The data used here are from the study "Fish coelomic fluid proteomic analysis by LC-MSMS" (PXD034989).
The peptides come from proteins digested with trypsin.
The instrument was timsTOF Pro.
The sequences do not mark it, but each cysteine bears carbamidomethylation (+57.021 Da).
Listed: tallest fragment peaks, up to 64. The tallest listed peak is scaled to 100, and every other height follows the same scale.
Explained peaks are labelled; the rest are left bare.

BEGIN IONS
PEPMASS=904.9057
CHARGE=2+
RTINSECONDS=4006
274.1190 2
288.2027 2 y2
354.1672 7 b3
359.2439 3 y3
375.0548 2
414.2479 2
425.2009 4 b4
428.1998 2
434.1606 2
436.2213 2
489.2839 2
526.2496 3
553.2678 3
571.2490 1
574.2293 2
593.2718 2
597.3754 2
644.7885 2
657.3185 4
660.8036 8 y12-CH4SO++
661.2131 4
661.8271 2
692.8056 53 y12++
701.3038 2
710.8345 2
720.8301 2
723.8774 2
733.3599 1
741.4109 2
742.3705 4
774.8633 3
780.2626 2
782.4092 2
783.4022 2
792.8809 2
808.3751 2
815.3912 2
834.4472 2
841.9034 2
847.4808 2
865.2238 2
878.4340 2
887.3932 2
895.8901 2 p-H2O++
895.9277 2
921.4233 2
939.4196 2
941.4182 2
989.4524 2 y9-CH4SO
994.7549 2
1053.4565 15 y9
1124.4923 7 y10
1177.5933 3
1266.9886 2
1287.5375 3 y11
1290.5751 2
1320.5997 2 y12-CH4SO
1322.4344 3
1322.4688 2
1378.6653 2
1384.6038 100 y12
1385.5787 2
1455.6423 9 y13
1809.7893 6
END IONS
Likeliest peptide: (-17.03)-QELAPYADSM(+15.99)DTEALR, probability 0.90
Modified residues: cyclisation to pyroglutamate on the N-terminus and oxidation on M10
Theoretical neutral mass: 1807.7934 Da
Precursor error: +1.9 ppm
Bond coverage: 7 of 15
Neutral mass: 1807.797 Da